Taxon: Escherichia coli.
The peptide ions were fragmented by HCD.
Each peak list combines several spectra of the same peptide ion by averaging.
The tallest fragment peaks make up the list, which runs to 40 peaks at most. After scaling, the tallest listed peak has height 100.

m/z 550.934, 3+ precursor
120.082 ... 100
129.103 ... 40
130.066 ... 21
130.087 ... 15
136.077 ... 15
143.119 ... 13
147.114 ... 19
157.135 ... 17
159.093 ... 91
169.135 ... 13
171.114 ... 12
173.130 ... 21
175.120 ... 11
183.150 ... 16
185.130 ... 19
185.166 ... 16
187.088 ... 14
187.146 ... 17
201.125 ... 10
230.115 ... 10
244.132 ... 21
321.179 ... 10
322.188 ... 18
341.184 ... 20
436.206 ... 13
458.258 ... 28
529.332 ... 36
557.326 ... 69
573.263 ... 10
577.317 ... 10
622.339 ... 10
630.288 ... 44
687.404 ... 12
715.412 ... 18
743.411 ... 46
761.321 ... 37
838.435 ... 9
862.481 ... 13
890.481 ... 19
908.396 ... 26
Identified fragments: 147.11 [y1]; 321.18 [y3]; 436.21 [y4]; 573.26 [y5]; 630.29 [y6]; 761.32 [y7]; 908.40 [y8]; 458.26 [b4]; 557.33 [b5]; 743.41 [b6]; 890.48 [b7]; 129.10 [y1-H2O]; 130.09 [y1-NH3]; 529.33 [a5]; 715.41 [a6]; 862.48 [a7]; 143.12 [internal LG-CO]; 171.11 [internal LG]; 120.08 [Imm-F]; 159.09 [Imm-W]
Plausible peptides:
- RLGMVWFMGHDSSK (very high)
Modifications: none; Formula: C73H111N21O19S2; Monoisotopic mass: 1649.7807 Da; Matched intensity: 69%; Protein match: Chromosome partition protein MukE (mukE, P22524); Position in protein: 164-177; Order not shown by the fragments: R1-M4